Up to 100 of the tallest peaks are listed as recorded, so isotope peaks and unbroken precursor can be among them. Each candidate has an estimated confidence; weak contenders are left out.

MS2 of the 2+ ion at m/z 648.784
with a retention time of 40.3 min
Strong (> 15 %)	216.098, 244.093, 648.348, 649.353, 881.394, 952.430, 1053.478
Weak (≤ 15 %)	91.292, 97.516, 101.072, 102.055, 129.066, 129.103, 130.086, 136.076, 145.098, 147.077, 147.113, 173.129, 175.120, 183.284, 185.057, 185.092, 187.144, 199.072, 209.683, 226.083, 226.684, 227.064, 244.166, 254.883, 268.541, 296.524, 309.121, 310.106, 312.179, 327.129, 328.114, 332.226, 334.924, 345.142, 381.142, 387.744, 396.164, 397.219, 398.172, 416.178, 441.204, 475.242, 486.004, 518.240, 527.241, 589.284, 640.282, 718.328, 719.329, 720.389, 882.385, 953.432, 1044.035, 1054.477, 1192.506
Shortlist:
* NETAYENYHR [99%]
Molecular formula: C55H77N17O20 | Explained intensity: 48% | Bond coverage: 8 of 9
Fragment assignments: y8 at 1053.478; b2 at 244.093; y6 at 881.394; y7 at 952.430; a2 at 216.098; y1 at 175.120; y5 at 718.328; b3-H2O at 327.129; y7 isotope at 953.432; y4 at 589.284; y8 isotope at 1054.477; b3 at 345.142; imm. E at 102.055; b2-H2O at 226.083; y2 at 312.179; b4-H2O at 398.172; imm. Y at 136.076; y3 at 475.242; b3-NH3 at 328.114; y5 isotope at 719.329; y8++ at 527.241; y8-H2O++ at 518.240; y6++ at 441.204; b2-NH3 at 227.064; b4 at 416.178

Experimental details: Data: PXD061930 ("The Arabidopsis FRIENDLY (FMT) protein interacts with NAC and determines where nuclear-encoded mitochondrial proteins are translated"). Organism(s): Arabidopsis thaliana. Proteolysis was carried out with trypsin. MS instrument: Q Exactive Plus.